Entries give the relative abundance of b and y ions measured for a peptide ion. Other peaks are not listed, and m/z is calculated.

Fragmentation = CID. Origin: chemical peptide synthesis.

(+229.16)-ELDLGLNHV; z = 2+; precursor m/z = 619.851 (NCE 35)
(255.145,15%) y2
(359.213,3%) b1
(369.188,9%) y3
(472.297,3%) b2
(482.272,2%) y4
(539.294,22%) y5
(561.311,100%) b8^2+
(587.324,79%) b3
(652.378,47%) y6
(700.408,10%) b4
(757.429,15%) b5
(767.405,1%) y7
(870.513,32%) b6
(880.489,2%) y8
(984.556,77%) b7

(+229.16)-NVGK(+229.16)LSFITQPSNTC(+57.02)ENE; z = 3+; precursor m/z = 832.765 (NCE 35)
(602.876,3%) b7^2+
(659.418,6%) b8^2+
(709.942,9%) b9^2+
(766.267,2%) y6
(773.971,100%) b10^2+
(866.014,3%) b12^2+
(923.035,4%) b13^2+
(950.352,31%) y8
(973.559,4%) b14^2+
(1053.575,3%) b15^2+
(1078.411,2%) y9
(1118.096,4%) b16^2+
(1179.458,2%) y10

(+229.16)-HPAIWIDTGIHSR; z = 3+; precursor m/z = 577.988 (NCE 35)
(175.119,5%) y1
(200.109,3%) y3^2+
(232.645,2%) b2^2+
(256.651,3%) y4^2+
(262.151,10%) y2
(268.163,22%) b3^2+
(285.161,2%) y5^2+
(324.705,24%) b4^2+
(335.685,22%) y6^2+
(367.229,26%) b1
(393.199,8%) y7^2+
(399.210,23%) y3
(417.745,100%) b5^2+
(449.741,15%) y8^2+
(464.282,2%) b2
(474.287,60%) b6^2+
(512.294,18%) y4
(531.800,54%) b7^2+
(535.319,46%) b3
(542.780,46%) y9^2+
(569.315,50%) y5
(582.324,1%) b8^2+
(599.322,11%) y10^2+
(610.835,14%) b9^2+
(634.841,3%) y11^2+
(648.403,85%) b4
(667.377,8%) b10^2+
(670.363,37%) y6
(683.367,15%) y12^2+
(735.906,24%) b11^2+
(779.422,11%) b12^2+
(785.390,97%) y7
(834.482,27%) b5
(898.474,38%) y8
(947.566,5%) b6
(1062.593,8%) b7
(1084.553,14%) y9
(1197.637,1%) y10

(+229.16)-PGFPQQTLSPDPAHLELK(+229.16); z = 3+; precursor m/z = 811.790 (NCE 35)
(309.705,1%) y3^2+
(376.276,45%) y1
(384.244,7%) b2
(434.776,49%) y5^2+
(470.295,6%) y6^2+
(489.360,44%) y2
(518.821,77%) y7^2+
(531.313,57%) b3
(576.335,7%) y8^2+
(618.402,84%) y3
(624.861,50%) y9^2+
(628.366,6%) b4
(668.377,34%) y10^2+
(724.919,9%) y11^2+
(731.486,100%) y4
(756.424,30%) b5
(775.443,21%) y12^2+
(839.472,7%) y13^2+
(851.941,60%) b14^2+
(868.545,30%) y5
(884.483,17%) b6
(903.502,5%) y14^2+
(908.483,33%) b15^2+
(939.582,14%) y6
(952.028,34%) y15^2+
(973.004,26%) b16^2+
(985.530,19%) b7
(1025.562,5%) y16^2+
(1029.547,22%) b17^2+
(1036.635,40%) y7
(1054.073,8%) y17^2+
(1098.615,26%) b8
(1151.662,8%) y8
(1185.646,52%) b9
(1248.715,41%) y9
(1282.699,3%) b10
(1335.747,12%) y10
(1397.726,73%) b11
(1448.831,10%) y11
(1549.879,2%) y12
(1565.816,13%) b13

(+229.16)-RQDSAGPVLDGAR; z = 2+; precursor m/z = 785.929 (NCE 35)
(303.178,59%) y3
(386.271,10%) b1
(418.204,2%) y4
(471.754,3%) y10^2+
(514.330,4%) b2
(520.788,3%) b8^2+
(531.289,6%) y5
(577.330,2%) b9^2+
(629.357,82%) b3
(630.357,19%) y6
(634.843,18%) b10^2+
(663.354,6%) b11^2+
(698.873,13%) b12^2+
(716.389,4%) b4
(727.410,5%) y7
(844.447,4%) b6
(855.468,6%) y9
(942.500,86%) y10
(1040.569,6%) b8
(1057.527,5%) y11
(1153.653,4%) b9
(1185.586,7%) y12
(1268.680,100%) b10
(1325.701,1%) b11
(1396.738,9%) b12

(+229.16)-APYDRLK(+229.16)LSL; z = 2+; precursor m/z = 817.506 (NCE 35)
(301.207,22%) b1
(398.260,1%) b2
(401.784,2%) y5^2+
(416.729,1%) b5^2+
(473.271,2%) b6^2+
(479.834,37%) y6^2+
(537.348,2%) y7^2+
(561.323,3%) b3
(651.900,25%) b7^2+
(667.406,39%) y9^2+
(676.350,100%) b4
(689.476,9%) y4
(708.442,29%) b8^2+
(751.958,49%) b9^2+
(802.560,16%) y5
(832.451,4%) b5
(945.536,2%) b6
(958.661,97%) y6
(1073.688,3%) y7
(1236.751,1%) y8
(1333.804,49%) y9

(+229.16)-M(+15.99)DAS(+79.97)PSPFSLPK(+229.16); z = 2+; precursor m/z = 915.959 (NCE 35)
(376.276,46%) y1
(377.206,17%) b1
(473.328,83%) y2
(492.233,25%) b2
(563.270,12%) b3
(586.413,17%) y3
(634.828,4%) y9^2+
(670.347,4%) y10^2+
(673.445,29%) y4
(727.860,17%) y11^2+
(730.268,12%) b4
(820.513,8%) y5
(827.321,12%) b5
(1011.406,4%) b7
(1101.651,100%) y8
(1158.474,8%) b8
(1268.649,12%) y9
(1339.686,8%) y10
(1358.590,8%) b10
(1454.713,4%) y11
(1455.643,8%) b11

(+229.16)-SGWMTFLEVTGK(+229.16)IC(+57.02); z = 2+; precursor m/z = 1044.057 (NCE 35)
(317.202,2%) b1
(374.224,4%) b2
(560.303,13%) b3
(649.390,4%) y3
(691.344,14%) b4
(706.412,16%) y4
(764.409,4%) y11^2+
(792.391,14%) b5
(807.460,23%) y5
(857.449,5%) y12^2+
(885.960,2%) y13^2+
(898.495,98%) b12^2+
(906.528,18%) y6
(939.460,19%) b6
(955.036,100%) b13^2+
(1052.544,9%) b7
(1148.655,14%) y8
(1181.586,23%) b8
(1280.655,16%) b9
(1295.723,10%) y9
(1381.702,8%) b10
(1396.771,15%) y10
(1438.724,2%) b11
(1527.811,8%) y11
(1713.891,2%) y12
(1770.912,2%) y13

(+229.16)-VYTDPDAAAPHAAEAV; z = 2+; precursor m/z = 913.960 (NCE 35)
(329.239,3%) b1
(460.240,2%) y5
(492.302,4%) b2
(593.350,3%) b3
(597.299,4%) y6
(684.343,35%) b11^2+
(694.352,32%) y7
(708.377,100%) b4
(719.862,32%) b12^2+
(755.380,44%) b13^2+
(765.389,7%) y8
(805.429,5%) b5
(819.902,49%) b14^2+
(836.426,3%) y9
(855.420,66%) b15^2+
(920.456,27%) b6
(991.493,8%) b7
(1062.531,25%) b8
(1119.543,48%) y12
(1133.568,86%) b9
(1230.620,2%) b10
(1234.570,1%) y13
(1335.618,1%) y14
(1367.679,3%) b11
(1498.681,3%) y15

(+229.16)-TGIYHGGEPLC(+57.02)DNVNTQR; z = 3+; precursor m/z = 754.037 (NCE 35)
(303.178,2%) y2
(331.218,2%) b1
(388.239,4%) b2
(401.226,18%) b5^2+
(404.225,6%) y3
(429.737,20%) b6^2+
(458.248,16%) b7^2+
(501.323,14%) b3
(503.722,2%) y8^2+
(518.268,12%) y4
(522.769,100%) b8^2+
(560.264,2%) y9^2+
(571.296,17%) b9^2+
(608.791,57%) y10^2+
(617.337,8%) y5
(627.838,14%) b10^2+
(664.387,44%) b4
(673.312,4%) y11^2+
(701.823,3%) y12^2+
(707.853,14%) b11^2+
(730.333,21%) y13^2+
(731.379,35%) y6
(765.366,14%) b12^2+
(798.863,3%) y14^2+
(801.446,22%) b5
(822.388,11%) b13^2+
(846.406,16%) y7
(858.467,5%) b6
(871.922,10%) b14^2+
(880.394,3%) y15^2+
(915.489,6%) b7
(928.944,7%) b15^2+
(936.937,3%) y16^2+
(965.447,3%) y17^2+
(979.467,6%) b16^2+
(1006.437,27%) y8
(1043.497,5%) b17^2+
(1044.531,42%) b8
(1119.521,5%) y9
(1216.574,41%) y10
(1345.616,1%) y11
(1402.638,2%) y12
(1459.659,4%) y13

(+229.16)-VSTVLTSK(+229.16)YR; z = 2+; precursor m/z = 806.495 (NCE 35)
(329.239,48%) b1
(338.182,5%) y2
(416.271,23%) b2
(442.264,4%) y5^2+
(498.806,36%) y6^2+
(517.318,36%) b3
(548.340,3%) y7^2+
(598.864,1%) y8^2+
(616.387,34%) b4
(637.908,9%) b8^2+
(642.380,12%) y9^2+
(695.440,19%) y3
(719.440,47%) b9^2+
(729.471,94%) b5
(782.472,47%) y4
(830.518,14%) b6
(883.520,57%) y5
(917.551,9%) b7
(996.604,61%) y6
(1095.672,32%) y7
(1196.720,28%) y8
(1274.808,7%) b8
(1283.752,100%) y9
(1437.872,36%) b9

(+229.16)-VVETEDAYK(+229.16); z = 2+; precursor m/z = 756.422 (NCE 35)
(329.239,25%) b1
(376.276,18%) y1
(427.727,1%) y5^2+
(428.307,19%) b2
(539.339,14%) y2
(557.350,33%) b3
(592.306,1%) y8^2+
(610.376,100%) y3
(658.397,12%) b4
(725.403,35%) y4
(787.440,14%) b5
(854.446,10%) y5
(902.467,84%) b6
(955.493,30%) y6
(973.504,15%) b7
(1084.536,18%) y7
(1136.567,12%) b8
(1183.604,37%) y8